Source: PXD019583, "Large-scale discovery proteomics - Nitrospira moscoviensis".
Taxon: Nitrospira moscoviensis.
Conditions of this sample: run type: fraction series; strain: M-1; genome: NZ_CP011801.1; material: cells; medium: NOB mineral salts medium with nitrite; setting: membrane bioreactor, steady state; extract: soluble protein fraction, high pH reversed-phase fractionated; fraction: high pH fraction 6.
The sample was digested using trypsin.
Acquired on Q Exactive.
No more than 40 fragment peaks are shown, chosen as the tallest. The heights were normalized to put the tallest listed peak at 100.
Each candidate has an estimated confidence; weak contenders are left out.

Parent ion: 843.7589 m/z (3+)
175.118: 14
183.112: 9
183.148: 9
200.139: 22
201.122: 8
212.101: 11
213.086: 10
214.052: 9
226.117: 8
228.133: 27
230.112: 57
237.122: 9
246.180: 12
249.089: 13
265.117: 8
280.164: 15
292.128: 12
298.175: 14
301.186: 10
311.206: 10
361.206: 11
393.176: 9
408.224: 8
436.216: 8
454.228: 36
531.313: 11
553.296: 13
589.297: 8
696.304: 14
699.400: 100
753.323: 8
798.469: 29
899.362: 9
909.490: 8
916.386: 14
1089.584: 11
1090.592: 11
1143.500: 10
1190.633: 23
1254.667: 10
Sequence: TM(ox)SFNVGYINPVTYQVPAGIDVK (confidence 99%)
Modified residues: oxidation on M2
Share of listed intensity explained: 77%
From protein: Large ribosomal subunit protein uL6 (rplF, A0A0K2G9V7)
Location: 102-124
Organism: Nitrospira moscoviensis
Measured neutral mass: 2528.255 Da
Order not fixed by the main ion series: T1-M2, S3-V6, I9-N10, P11-V12, Y14-Q15, P17-A18, G19-I20, V22-K23
Ion assignments: {"699.400": "y7", "454.228": "int PAGID", "798.469": "y8", "228.133": "int IN", "1190.633": "y11", "200.139": "int IN-CO", "280.164": "int PVT-H2O", "916.386": "b8", "696.304": "b6", "298.175": "int PVT", "249.089": "b2", "553.296": "int PAGIDV", "292.128": "int YQ", "246.180": "y2", "1090.592": "y10 M+1", "1089.584": "y10", "212.101": "int NP", "531.313": "y5", "361.206": "y3", "1143.500": "b10", "237.122": "int TY-CO", "393.176": "int TYQ", "899.362": "b8-NH3", "183.112": "int VT-H2O", "589.297": "int PVTYQ", "265.117": "int TY", "226.117": "int PAG", "201.122": "int VT", "909.490": "y9-NH3", "753.323": "b7"}